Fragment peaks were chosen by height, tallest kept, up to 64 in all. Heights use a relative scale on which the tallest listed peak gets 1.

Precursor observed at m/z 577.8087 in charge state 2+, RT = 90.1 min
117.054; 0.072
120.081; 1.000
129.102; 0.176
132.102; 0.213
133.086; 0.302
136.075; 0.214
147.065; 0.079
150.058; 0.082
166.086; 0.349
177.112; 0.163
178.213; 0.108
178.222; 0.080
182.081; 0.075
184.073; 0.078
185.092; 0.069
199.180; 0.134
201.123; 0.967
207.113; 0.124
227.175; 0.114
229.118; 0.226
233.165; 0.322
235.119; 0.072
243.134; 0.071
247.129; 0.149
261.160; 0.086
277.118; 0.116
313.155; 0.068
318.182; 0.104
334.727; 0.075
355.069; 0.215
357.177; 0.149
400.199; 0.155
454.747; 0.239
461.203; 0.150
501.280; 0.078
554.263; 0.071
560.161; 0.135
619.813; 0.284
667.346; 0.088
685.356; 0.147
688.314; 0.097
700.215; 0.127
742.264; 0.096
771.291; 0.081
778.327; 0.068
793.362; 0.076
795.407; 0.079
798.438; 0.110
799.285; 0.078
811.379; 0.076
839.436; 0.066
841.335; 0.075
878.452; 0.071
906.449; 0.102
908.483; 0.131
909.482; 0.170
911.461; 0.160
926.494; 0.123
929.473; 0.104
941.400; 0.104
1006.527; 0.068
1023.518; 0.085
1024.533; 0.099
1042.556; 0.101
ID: DIQLKYFDL 0.95
Modifications: none
Calculated mass: 1153.6019 Da
Mass error: +0.8 ppm
Matched intensity: 40%
Backbone bonds with an ion: 5 of 8
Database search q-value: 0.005
Protein match: Isocitrate dehydrogenase [NADP], mitochondrial (IDH2, P48735)
Protein's organism: Homo sapiens
Fragment matches:
120.081 imm(F)
132.102 y1
136.075 imm(Y)
201.123 a2
229.118 b2
247.129 y2
357.177 b3
454.747 b7++
554.263 int. KYFD
667.346 y5-H2O
685.356 y5
798.438 y6
908.483 b7
926.494 y7
1023.518 b8

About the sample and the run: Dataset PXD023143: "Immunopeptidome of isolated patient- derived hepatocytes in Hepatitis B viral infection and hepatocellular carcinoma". The sample was obtained from Homo sapiens. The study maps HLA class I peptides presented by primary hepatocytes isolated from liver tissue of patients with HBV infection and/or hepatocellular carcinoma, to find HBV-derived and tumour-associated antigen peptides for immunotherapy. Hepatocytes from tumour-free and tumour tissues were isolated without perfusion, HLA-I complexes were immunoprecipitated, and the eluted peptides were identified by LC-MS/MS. Recorded for this sample: extract: HLA-I bound peptides (immunoprecipitation). Prep note: protease digestion skipped. Spectra were recorded on Orbitrap Fusion Lumos using HCD fragmentation.